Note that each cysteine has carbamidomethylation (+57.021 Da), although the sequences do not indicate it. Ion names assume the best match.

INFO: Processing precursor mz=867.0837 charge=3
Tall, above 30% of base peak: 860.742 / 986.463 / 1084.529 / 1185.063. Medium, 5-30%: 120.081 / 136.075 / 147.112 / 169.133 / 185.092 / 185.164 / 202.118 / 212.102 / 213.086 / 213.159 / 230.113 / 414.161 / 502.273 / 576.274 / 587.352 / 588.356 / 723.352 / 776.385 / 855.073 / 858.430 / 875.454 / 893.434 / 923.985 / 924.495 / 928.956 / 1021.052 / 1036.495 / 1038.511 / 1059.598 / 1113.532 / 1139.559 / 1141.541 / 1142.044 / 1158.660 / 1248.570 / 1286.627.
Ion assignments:
- imm(F), 120.081
- imm(Y), 136.075
- y1, 147.112
- a2, 202.118
- b2-H2O, 212.102
- b2-NH3, 213.086
- b2, 230.113
- b5-NH3, 414.161
- parent-H2O+++, 860.742
- y14++, 893.434
- y15++, 928.956
- y16++, 986.463
- y18++, 1084.529
- y20++, 1141.541
- y20++ 13C, 1142.044
- y21++, 1185.063
What it could be:
1. QTSGGPVDASSEYQQELERELFK as its M+1 isotope | good, 90%
Protein match: ATP synthase peripheral stalk subunit F6, mitochondrial (ATP5PF, P18859) | Protein's organism: Homo sapiens

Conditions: Sample: Homo sapiens. The sample: material: cells; strain: 143B.TK- and its rho0 derivative (mixed); method: SILAC labelling, Q Exactive; silac mix: rho0 cells versus parental 143B.TK- cells. Cleavage enzyme: trypsin. Tandem mass spectra were obtained by HCD.